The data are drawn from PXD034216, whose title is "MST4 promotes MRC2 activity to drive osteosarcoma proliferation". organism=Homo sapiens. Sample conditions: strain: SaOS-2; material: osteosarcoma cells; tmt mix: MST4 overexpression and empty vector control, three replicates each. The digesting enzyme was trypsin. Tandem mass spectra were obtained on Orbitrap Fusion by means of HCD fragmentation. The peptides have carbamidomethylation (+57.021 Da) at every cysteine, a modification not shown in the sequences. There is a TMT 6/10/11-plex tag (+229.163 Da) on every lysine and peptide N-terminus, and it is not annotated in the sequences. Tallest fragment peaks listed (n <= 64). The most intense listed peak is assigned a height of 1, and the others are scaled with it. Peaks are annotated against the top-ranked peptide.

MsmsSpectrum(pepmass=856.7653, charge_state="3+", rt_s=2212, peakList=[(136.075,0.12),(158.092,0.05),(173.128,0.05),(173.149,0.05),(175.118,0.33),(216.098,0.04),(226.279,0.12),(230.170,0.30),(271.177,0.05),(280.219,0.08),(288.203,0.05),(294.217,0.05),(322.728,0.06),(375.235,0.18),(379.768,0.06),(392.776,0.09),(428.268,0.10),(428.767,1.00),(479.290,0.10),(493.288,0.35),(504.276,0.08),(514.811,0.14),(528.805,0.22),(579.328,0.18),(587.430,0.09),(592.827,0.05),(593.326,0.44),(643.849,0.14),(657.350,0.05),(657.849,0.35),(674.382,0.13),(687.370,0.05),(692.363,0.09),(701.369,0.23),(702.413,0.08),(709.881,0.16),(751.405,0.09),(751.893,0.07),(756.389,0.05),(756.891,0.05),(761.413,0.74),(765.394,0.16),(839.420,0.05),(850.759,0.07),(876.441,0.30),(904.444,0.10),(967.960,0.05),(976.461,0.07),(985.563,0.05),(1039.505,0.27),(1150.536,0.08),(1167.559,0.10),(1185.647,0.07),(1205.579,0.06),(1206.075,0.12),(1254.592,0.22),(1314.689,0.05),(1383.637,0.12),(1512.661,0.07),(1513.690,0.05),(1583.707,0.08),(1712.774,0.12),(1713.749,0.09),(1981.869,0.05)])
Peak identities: y1 +R at 175.12, y2 +L at 288.20, y3 +S at 375.24, y4 +E at 504.28, y6 +GI at 674.38, y7 +S at 761.41, y8 +D at 876.44, y9 +Y at 1039.51, y10 +Q at 1167.56, y11 +S at 1254.59, y12 +E at 1383.64, y14 +AE at 1583.71, y18 at 1981.87, b1 +K at 587.43, b1 2+ at 294.22, b2 2+ +G at 322.73, b4 2+ +PD at 428.77, b5 +E at 985.56, b5 2+ at 493.29, b6 2+ +A at 528.81, b7 +E at 1185.65, b7 2+ at 593.33, b8 +E at 1314.69, b8 2+ at 657.85, b9 2+ +S at 701.37, b10 2+ +Q at 765.39, b12 2+ +YD at 904.44, b14 2+ +SG at 976.46, y1-NH3 at 158.09, y2-NH3 at 271.18, y6-NH3 at 657.35, y10-NH3 at 1150.54, b9-H2O 2+ at 692.36, b10-H2O 2+ at 756.39, b14-NH3 2+ at 967.96, p-H2O 3+ at 850.76, int SQ at 216.10, imm. Y at 136.08, whole tag at 230.17, b10-H2O 2+ isotope at 756.89
Hits:
1. KGPDEAEESQYDSGIESLR | confident, 99%
Modifications: only the fixed ones
Precursor error: -0.6 ppm
Matched intensity: 76%
Backbone bonds with an ion: 17 of 18
Protein: NF-kappa-B inhibitor epsilon (NFKBIE, O00221)
Location: 145-163
Organism: Homo sapiens
Neutral mass: 2567.274 Da
Residues the ladder does not order: P3-D4